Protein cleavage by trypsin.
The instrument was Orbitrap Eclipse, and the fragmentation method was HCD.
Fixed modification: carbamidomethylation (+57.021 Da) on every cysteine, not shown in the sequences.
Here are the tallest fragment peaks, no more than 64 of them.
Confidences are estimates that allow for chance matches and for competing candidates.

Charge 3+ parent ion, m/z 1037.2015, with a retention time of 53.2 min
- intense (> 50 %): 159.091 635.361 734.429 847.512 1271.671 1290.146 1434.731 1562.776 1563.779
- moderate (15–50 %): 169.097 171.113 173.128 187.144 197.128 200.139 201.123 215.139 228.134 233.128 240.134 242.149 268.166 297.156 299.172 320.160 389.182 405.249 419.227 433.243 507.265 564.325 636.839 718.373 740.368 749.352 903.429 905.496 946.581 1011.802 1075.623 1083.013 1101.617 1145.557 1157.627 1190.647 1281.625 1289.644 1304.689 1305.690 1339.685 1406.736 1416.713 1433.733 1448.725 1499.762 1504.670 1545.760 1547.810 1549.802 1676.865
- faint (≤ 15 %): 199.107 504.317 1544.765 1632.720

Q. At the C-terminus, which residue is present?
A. Residue: lysine (K).

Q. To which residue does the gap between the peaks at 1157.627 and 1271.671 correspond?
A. Gap: 114.044 | Match: asparagine (N) | Residue mass: 114.043

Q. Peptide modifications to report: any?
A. Negative.

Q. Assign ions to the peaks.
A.
ion	m/z
y5	564.325
y6	635.361
y7	734.429
y8	847.512
y9	946.581
y10	1075.623
y11	1190.647
y12	1304.689
y13	1433.733
y14	1562.776
y23²⁺	1289.644
b2	215.139
b4	433.243
b11	1157.627
b12	1271.671
b13	1434.731
b14	1547.810
b15	1676.865
y14-H2O	1544.765
y14-NH3	1545.760
b2-H2O	197.128
b3-H2O	268.166
b13-H2O	1416.713
a2	187.144
a4	405.249
a13	1406.736
int. VA	171.113
int. SL-CO	173.128
int. LN-CO	200.139
int. SL	201.123
int. LN	228.134
int. TAF	320.160
int. TAFV	419.227
y23²⁺ 13C	1290.146
y12 13C	1305.690
y14 13C	1563.779

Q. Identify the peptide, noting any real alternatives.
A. ITAFVPRDGSLNYIEENDEVLVAGFGRK (0.99)

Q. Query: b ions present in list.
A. b2, b4, b11, b12, b13, b14 and b15.

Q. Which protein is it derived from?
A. Small ribosomal subunit protein uS12 (RpS23, Q8T3U2), residues 81 to 108.